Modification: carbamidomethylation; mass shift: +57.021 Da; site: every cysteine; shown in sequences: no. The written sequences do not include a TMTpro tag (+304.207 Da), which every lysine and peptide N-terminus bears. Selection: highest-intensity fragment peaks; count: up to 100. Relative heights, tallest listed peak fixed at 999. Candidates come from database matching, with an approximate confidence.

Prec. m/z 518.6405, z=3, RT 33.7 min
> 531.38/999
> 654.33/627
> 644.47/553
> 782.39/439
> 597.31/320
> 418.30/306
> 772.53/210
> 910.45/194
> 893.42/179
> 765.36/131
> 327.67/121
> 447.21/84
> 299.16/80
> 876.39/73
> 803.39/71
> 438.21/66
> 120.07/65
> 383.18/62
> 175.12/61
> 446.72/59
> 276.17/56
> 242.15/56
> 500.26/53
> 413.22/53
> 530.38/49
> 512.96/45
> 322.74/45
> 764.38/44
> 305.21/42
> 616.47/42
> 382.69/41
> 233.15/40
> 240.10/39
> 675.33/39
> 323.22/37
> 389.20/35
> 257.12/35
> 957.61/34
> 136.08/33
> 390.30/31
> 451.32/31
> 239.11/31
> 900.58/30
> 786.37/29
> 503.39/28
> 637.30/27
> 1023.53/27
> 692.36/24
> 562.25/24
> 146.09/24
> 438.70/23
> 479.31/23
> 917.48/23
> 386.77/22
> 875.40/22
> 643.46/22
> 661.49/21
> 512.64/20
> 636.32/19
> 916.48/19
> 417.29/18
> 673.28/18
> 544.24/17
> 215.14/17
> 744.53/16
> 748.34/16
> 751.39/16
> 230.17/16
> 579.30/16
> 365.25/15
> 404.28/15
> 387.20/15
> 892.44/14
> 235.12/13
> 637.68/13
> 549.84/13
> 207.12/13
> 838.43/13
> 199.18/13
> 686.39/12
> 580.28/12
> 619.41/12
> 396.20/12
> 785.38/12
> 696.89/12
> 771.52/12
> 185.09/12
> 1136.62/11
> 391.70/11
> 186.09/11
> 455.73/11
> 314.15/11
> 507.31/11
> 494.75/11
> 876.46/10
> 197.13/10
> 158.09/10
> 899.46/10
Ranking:
1. LLIQQGPSHTR, 0.99
PTMs: only the fixed ones; Elemental formula: C62[13C]7H117N19[15N]2O19; Precursor mass error: -0.9 ppm; Backbone bonds with an ion: 10 of 10; Precursor neutral mass: 1552.900 Da; Residues the ladder does not order: none
Peaks accounted for:
y_1-NH3 158.09
y_1 175.12
int(PS) 185.09
int(QG) 186.09
y_3++ 207.12
int(HT) 239.11
int(IQ) 242.15
int(QQ) 257.12
y_2 276.17
y_5++ 299.16
whole tag 305.21
int(QQG) 314.15
y_6++ 327.67
y_7-H2O++ 382.69
y_7-NH3++ 383.18
a_1 390.30
y_7++ 391.70
y_3-NH3 396.20
y_3 413.22
b_1 418.30
y_8-H2O++ 446.72
y_8-NH3++ 447.21
y_8++ 455.73
y_4 500.26
a_2 503.39
p-H2O+++ 512.64
p-NH3+++ 512.96
b_2 531.38
y_5-H2O 579.30
y_5-NH3 580.28
y_5 597.31
a_3 616.47
y_6-H2O 636.32
y_6-NH3 637.30
b_3 644.47
y_6 654.33
a_4 744.53
y_7-H2O 764.38
y_7-NH3 765.36
b_4 772.53
y_7 782.39
y_8-H2O 892.44
y_8-NH3 893.42
b_5 900.58
y_8 910.45
b_6 957.61
y_9 1023.53
y_10 1136.62

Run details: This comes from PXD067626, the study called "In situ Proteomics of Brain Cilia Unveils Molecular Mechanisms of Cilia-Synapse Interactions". The sample was prepared from Mus musculus. Conditions of this sample: extract: streptavidin-enriched biotinylated proteins; fraction: fraction 10. Digested with trypsin. Fragmentation used: HCD.